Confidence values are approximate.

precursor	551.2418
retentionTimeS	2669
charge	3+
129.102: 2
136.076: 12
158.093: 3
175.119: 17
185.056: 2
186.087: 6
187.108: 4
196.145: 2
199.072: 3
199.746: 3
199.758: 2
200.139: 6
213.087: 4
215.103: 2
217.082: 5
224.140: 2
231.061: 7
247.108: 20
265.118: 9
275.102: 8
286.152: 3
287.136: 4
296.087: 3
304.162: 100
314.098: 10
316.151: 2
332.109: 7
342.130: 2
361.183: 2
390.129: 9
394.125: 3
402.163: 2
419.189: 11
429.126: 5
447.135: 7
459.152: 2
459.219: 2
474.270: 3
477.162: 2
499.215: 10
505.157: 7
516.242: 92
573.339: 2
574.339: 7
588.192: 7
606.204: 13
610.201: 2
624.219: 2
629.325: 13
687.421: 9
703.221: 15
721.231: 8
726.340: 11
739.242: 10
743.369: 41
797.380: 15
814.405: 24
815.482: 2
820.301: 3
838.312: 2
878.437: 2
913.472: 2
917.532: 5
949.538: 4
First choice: EYDDTDVANLPDER - high
PTMs: none | Formula: C68H102N18O30 | Monoisotopic mass: 1650.7009 Da | Backbone bonds with an ion: 9 of 13 | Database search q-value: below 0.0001 | Observed mass: 1650.704 Da
Explained peaks: immonium Y = 136.08, y1-NH3 = 158.09, y1 = 175.12, internal AN = 186.09, internal DV-CO = 187.11, internal DT-H2O = 199.07, internal PD = 213.09, internal DV = 215.10, internal DT = 217.08, internal DD = 231.06, a2 = 265.12, b2-H2O = 275.10, y2-H2O = 286.15, y2-NH3 = 287.14, y2 = 304.16, internal DDT-H2O = 314.10, internal TDV = 316.15, internal DDT = 332.11, internal PDE = 342.13, b3-H2O = 390.13, internal YDD = 394.13, y3-NH3 = 402.16, y3 = 419.19, internal DDTD = 447.14, y4-NH3 = 499.22, b4-H2O = 505.16, y4 = 516.24, b5-H2O = 606.20, b5 = 624.22, y5 = 629.33, b6-H2O = 721.23, y6-NH3 = 726.34, b6 = 739.24, y6 = 743.37, y7-NH3 = 797.38, y7 = 814.41, b7-H2O = 820.30, b7 = 838.31, y8 = 913.47

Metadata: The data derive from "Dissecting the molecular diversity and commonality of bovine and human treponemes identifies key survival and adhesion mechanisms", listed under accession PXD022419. Experimental condition: organism: Treponema phagedenis; material: cell pellet. Protein digestion was performed with trypsin. The experiment used Q Exactive as its mass spectrometer.